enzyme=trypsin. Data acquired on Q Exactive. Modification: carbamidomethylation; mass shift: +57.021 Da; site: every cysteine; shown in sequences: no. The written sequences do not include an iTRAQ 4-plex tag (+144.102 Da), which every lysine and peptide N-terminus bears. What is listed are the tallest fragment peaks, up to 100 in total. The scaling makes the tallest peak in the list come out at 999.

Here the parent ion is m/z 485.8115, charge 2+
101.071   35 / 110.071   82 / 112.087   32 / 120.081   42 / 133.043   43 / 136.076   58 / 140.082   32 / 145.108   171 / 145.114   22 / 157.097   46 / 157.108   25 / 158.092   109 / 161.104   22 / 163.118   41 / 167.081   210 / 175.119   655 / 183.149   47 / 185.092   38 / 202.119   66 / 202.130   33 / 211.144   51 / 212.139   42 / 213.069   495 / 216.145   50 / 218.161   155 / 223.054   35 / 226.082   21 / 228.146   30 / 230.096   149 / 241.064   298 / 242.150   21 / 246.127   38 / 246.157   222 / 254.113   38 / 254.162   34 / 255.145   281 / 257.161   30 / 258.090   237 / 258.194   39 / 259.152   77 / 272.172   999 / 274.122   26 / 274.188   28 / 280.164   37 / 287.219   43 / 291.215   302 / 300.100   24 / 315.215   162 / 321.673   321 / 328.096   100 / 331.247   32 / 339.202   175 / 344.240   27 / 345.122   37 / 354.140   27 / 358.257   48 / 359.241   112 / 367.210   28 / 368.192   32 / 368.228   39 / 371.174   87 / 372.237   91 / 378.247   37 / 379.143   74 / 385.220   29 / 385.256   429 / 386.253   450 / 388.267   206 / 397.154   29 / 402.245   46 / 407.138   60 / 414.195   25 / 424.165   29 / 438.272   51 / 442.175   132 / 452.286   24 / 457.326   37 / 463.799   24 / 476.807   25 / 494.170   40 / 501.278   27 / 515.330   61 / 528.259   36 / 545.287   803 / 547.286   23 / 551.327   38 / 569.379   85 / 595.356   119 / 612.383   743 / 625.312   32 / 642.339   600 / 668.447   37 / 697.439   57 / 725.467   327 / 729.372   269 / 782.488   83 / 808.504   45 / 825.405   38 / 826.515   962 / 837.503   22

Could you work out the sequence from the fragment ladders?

Neutral precursor mass: 969.608 Da, from m/z 485.8115 at charge 2+.

From a start of water plus a proton (19.018), the y ions read from the C-terminal end:
y1 175.119: +156.101 = R
y2 274.188: +99.069 = V
y3 402.245: +128.057 = Q
y4 515.330: +113.085 = L/I
y5 612.383: +97.053 = P
y6 725.467: +113.084 = L/I
Last y -> MH+ (whole peptide): 245.15 = T with the terminal +144.10

Reading the b ions from the N-terminus, with a proton (1.007) as the start:
b1 246.157: +245.150 = T with the terminal +144.10
b2 359.241: +113.084 = L/I
b4 569.379: +210.138 = a gap (could be L/I + P, in either order)
b5 697.439: +128.060 = Q
From the last b ion to the whole peptide (MH+, less water): 255.17 = a gap (could be R + V, in either order)

The matching peptide is TLPLQVR; 969.609 Da is its calculated mass. Telling L from I takes more than these masses.

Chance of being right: 0.99
What each peak is: 101.071 imm(Q) | 112.087 imm(R-NH3) | 145.108 tag ion | 157.108 y1-H2O | 158.092 y1-NH3 | 175.119 y1 | 218.161 a1 | 246.157 b1 | 257.161 y2-NH3 | 274.188 y2 | 331.247 a2 | 339.202 int(PLQ) | 359.241 b2 | 385.220 y3-NH3 | 402.245 y3 | 438.272 int(PLQV) | 452.286 int(LPLQ) | 476.807 parent-H2O²⁺ | 515.330 y4 | 569.379 b4 | 595.356 y5-NH3 | 612.383 y5 | 697.439 b5 | 725.467 y6